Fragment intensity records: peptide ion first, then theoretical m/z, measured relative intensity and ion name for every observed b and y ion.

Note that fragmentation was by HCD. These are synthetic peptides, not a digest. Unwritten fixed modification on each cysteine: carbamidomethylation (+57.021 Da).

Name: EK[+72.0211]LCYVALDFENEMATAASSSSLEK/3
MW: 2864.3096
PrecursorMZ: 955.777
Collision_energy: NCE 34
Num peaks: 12
147.113 59 y1+
276.155 20 y2+
476.271 35 y4+
563.304 40 y5+
650.336 46 y6+
737.368 73 y7+
808.405 92 y8+
865.412 92 b6+
879.442 91 y9+
936.450 91 b7+
980.490 100 y10+
1051.527 68 y11+

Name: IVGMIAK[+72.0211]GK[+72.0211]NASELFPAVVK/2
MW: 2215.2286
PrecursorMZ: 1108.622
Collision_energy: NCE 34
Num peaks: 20
147.113 17 y1+
213.160 15 b2+
246.181 22 y2+
270.181 49 b3+
345.250 11 y3+
401.222 22 b4+
513.340 100 y5+
514.306 7 b5+
585.343 5 b6+
660.408 31 y6+
773.492 7 y7+
902.535 5 y8+
989.567 19 y9+
1060.604 10 y10+
1174.647 19 y11+
1374.763 5 y12+
1431.784 39 y13+
1631.900 10 y14+
1702.937 13 y15+
1703.904 17 b15+

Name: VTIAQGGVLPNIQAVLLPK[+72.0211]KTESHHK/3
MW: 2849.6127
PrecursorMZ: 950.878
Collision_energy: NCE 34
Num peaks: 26
147.113 3 y1+
201.123 26 b2+
284.172 15 y2+
314.207 13 b3+
385.245 15 b4+
421.231 6 y3+
508.263 11 y4+
513.303 3 b5+
582.312 4 y9++
627.346 2 b7+
738.353 11 y6+
839.499 3 b9+
844.478 6 y14++
866.448 9 y7+
1006.568 23 y17++
1063.110 5 y18++
1066.564 6 y8+
1141.155 4 y20++
1163.617 100 y9+
1169.666 2 y21++
1276.701 32 y10+
1389.785 30 y11+
1488.853 18 y12+
1559.890 16 y13+
1687.949 9 y14+
1801.033 3 y15+

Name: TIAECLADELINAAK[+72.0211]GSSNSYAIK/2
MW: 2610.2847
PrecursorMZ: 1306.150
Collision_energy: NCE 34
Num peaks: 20
147.113 17 y1+
215.139 36 b2+
260.197 19 y2+
286.176 25 b3+
331.234 23 y3+
415.219 15 b4+
494.297 20 y4+
581.329 24 y5+
695.372 14 y6+
782.404 22 y7+
869.436 19 y8+
926.458 100 y9+
1126.574 45 y10+
1197.611 43 y11+
1268.648 30 y12+
1382.691 64 y13+
1495.775 31 y14+
1608.859 15 y15+
1737.902 8 y16+
1852.929 8 y17+

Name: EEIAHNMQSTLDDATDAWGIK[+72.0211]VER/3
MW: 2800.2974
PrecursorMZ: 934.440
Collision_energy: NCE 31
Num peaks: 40
175.119 46 y1+
259.092 18 b2+
302.177 3 y4++
304.162 14 y2+
347.661 1 b6++
372.177 6 b3+
403.230 20 y3+
443.214 13 b4+
477.211 5 b8++
480.269 16 y7++
520.727 3 b9++
571.251 14 b10++
580.273 8 b5+
603.346 34 y4+
659.344 1 y11++
716.430 10 y5+
773.452 100 y6+
778.338 8 b14++
825.356 13 b7+
881.436 1 y15++
924.952 13 y16++
953.415 23 b8+
959.531 44 y7+
1030.568 32 y8+
1040.447 8 b9+
1043.445 5 b19++
1141.494 4 b10+
1145.595 42 y9+
1200.045 1 b21++
1215.571 2 y21++
1246.643 23 y10+
1249.579 1 b22++
1254.578 2 b11+
1317.680 4 y11+
1369.605 1 b12+
1484.632 4 b13+
1547.734 1 y13+
1771.744 2 b16+
1842.781 1 b17+
1848.897 2 y16+

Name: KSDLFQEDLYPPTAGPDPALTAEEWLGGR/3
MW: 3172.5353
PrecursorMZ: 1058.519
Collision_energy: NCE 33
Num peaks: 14
175.119 41 y1+
717.351 19 b12++
717.368 19 y6+
917.448 37 y8+
919.458 15 y18++
963.442 15 b8+
967.984 94 y19++
1018.495 64 y9+
1076.526 31 b9+
1131.579 25 y10+
1239.589 70 b10+
1299.669 100 y12+
1511.749 21 y14+
1568.770 26 y15+